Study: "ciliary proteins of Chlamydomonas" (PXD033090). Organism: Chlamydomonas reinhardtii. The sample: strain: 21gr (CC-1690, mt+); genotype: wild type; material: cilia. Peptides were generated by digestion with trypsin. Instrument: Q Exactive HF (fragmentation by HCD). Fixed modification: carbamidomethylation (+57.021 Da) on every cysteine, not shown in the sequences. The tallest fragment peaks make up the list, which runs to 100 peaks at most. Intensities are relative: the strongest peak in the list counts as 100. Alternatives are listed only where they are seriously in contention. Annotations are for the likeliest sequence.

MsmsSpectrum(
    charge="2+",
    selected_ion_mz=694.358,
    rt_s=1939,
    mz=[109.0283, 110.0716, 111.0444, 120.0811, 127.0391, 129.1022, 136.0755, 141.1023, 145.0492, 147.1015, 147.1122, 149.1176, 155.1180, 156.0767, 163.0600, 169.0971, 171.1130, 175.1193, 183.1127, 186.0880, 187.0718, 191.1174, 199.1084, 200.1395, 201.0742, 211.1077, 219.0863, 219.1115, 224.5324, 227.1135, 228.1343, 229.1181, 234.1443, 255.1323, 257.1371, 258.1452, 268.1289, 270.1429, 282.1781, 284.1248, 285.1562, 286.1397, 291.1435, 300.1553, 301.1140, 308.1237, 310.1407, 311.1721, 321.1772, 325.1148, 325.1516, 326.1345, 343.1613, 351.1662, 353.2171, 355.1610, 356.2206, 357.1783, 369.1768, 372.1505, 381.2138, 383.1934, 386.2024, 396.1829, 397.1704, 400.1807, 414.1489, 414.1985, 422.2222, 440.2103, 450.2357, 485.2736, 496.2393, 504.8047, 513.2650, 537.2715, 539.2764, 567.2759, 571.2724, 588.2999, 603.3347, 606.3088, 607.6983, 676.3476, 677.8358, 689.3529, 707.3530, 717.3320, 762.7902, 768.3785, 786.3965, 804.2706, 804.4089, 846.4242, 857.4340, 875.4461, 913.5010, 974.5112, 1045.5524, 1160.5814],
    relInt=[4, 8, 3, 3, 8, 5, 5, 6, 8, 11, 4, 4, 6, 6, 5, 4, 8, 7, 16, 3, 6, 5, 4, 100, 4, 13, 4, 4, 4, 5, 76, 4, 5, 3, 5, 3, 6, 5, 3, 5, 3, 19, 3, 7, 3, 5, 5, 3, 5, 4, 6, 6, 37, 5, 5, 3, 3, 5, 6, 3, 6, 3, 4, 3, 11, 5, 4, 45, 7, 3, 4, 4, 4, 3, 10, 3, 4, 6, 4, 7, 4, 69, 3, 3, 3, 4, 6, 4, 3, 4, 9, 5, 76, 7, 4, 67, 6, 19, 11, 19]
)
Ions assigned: 147.1122: y1 +K, 234.1443: y2 +S, 321.1772: y3 +S, 422.2222: y4 +T, 606.3088: y6 +PS, 707.3530: y7 +T, 804.4089: y8 +P, 875.4461: y9 +A, 974.5112: y10 +V, 1045.5524: y11 +A, 1160.5814: y12 +D, 228.1343: b2 +NL, 343.1613: b3 +D, 414.1985: b4 +A, 513.2650: b5 +V, 129.1022: y1-H2O, 588.2999: y6-H2O, 689.3529: y7-H2O, 786.3965: y8-H2O, 857.4340: y9-H2O, 211.1077: b2-NH3, 325.1516: b3-H2O, 326.1345: b3-NH3, 396.1829: b4-H2O, 397.1704: b4-NH3, 496.2393: b5-NH3, 567.2759: b6-NH3, 200.1395: a2, 386.2024: a4, 485.2736: a5, 141.1023: int. AP-CO, 169.0971: int. AP, 171.1130: int. AV, 187.0718: int. DA, 199.1084: int. PT, 229.1181: int. LD, 270.1429: int. APT, 286.1397: int. DAV, 300.1553: int. LDA, 357.1783: int. DAVA, 383.1934: int. PTPS, 571.2724: int. PTPSTS
Leading candidate: NLDAVAPTPSTSSK
Posterior probability: 0.99
Not ruled out: none in contention
Elemental formula: C58H98N16O23
Share of listed intensity explained: 72%
Backbone bonds with an ion: 11 of 13
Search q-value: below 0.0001
Organism: Chlamydomonas reinhardtii
Stretches of unproven order: N1-L2, P9-S10